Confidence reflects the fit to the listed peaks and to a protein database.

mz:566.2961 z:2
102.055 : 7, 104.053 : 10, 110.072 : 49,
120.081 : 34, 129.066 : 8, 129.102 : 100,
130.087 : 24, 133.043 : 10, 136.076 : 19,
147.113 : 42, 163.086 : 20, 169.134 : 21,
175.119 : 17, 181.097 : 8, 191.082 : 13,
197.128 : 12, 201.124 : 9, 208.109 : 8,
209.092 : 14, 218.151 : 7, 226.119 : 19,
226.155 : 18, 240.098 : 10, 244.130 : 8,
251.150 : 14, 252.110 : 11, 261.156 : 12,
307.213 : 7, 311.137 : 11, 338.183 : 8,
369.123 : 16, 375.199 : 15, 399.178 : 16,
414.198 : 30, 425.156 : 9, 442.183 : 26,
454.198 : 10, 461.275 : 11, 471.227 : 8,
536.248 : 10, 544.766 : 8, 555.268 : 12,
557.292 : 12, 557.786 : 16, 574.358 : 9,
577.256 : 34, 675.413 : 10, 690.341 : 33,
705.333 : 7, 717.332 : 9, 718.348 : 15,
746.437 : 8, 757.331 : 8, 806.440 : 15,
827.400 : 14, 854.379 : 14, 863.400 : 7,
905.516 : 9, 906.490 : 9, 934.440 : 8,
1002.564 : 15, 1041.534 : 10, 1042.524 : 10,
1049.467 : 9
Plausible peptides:
#1 QPC(+57.02)ATLSNLK (98%)
Mods: carbamidomethylation on C3; Chemical formula: C47H82N14O16S; Calculated mass: 1130.5754 Da; Matched intensity: 31%; Bonds covered: 6 of 9; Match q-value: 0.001; Protein match: Upf1 domain-containing protein (DPMN_112561, A0A9D4KFW3)
Matched peaks: 147.113 is y1; 461.275 is y4; 574.358 is y5; 675.413 is y6; 746.437 is y7; 226.119 is b2; 129.102 is y1-H2O; 130.087 is y1-NH3; 208.109 is b2-H2O; 209.092 is b2-NH3; 369.123 is b3-NH3; 854.379 is b8-H2O; 557.292 is precursor-H2O^2+; 557.786 is precursor-NH3^2+; 133.043 is Imm-C(cam)

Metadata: The material is from Dreissena rostriformis bugensis. Digest: trypsin. The instrument was Q Exactive HF-X.